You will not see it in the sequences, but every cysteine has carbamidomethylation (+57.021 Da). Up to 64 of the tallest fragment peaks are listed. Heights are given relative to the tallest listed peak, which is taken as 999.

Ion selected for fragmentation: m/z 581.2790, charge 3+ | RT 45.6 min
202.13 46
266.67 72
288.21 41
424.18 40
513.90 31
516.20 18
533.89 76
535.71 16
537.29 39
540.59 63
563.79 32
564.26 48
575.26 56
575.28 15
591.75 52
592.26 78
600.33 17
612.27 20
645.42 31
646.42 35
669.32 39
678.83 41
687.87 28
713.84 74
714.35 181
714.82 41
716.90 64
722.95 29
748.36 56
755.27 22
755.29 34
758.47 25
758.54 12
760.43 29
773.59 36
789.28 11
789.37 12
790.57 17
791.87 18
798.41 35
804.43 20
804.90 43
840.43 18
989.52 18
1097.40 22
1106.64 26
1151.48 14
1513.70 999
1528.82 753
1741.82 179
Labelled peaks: 645.42: y5; 760.43: y6 +D; 989.52: y8 +ND; 563.79: y9^2+ +H; 713.84: y12^2+ +AND; 1513.70: y13 +S; 1097.40: b10; 669.32: y11-H2O^2+; 748.36: y13-H2O^2+; 804.90: y14-H2O^2+; 575.28: parent-H2O^3+; 1741.82: parent
Possible identities:
1. DLSANDHNDDIMLIR | 0.90
Mods: none
Precursor mass error: +2.9 ppm
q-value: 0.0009
Stretches of unproven order: D1-L2, A4-D6, N8-D9, I11-R15

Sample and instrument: The proteins underwent trypsin digestion. Instrument of acquisition: Q Exactive.